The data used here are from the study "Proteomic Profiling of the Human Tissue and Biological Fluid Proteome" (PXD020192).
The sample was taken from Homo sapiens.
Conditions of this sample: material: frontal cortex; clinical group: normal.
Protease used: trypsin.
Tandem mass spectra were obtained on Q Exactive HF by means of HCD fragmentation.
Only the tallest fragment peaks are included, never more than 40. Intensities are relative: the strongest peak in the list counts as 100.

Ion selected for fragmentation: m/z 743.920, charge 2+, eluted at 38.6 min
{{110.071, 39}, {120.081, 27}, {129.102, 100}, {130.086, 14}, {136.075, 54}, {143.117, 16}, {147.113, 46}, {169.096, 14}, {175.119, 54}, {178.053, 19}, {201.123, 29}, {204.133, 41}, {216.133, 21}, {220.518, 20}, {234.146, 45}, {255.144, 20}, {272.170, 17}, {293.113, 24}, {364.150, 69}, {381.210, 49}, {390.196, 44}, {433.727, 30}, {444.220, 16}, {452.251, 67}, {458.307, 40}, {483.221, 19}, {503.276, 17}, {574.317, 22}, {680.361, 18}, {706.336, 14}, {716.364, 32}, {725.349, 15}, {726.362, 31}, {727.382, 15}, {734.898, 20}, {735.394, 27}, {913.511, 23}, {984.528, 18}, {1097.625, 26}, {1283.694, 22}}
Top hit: GRTELLKDAIGEGK - probable
Mods: none; Calculated monoisotopic mass: 1485.8151 Da; Intensity explained: 35%; Bond coverage: 6 of 13; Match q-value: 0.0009; Protein match: Myelin-oligodendrocyte glycoprotein (MOG, Q16653); Organism: Homo sapiens; Observed mass: 1485.825 Da; Stretches of unproven order: G1-E4, L5-D8, G11-E12
Annotation:
129.102: y1-H2O
130.086: y1-NH3
147.113: y1
204.133: y2
390.196: y4
444.220: b4
503.276: y5
574.317: y6
734.898: prec-H2O 2+
735.394: prec-NH3 2+
913.511: b8
984.528: b9
1097.625: b10
1283.694: b12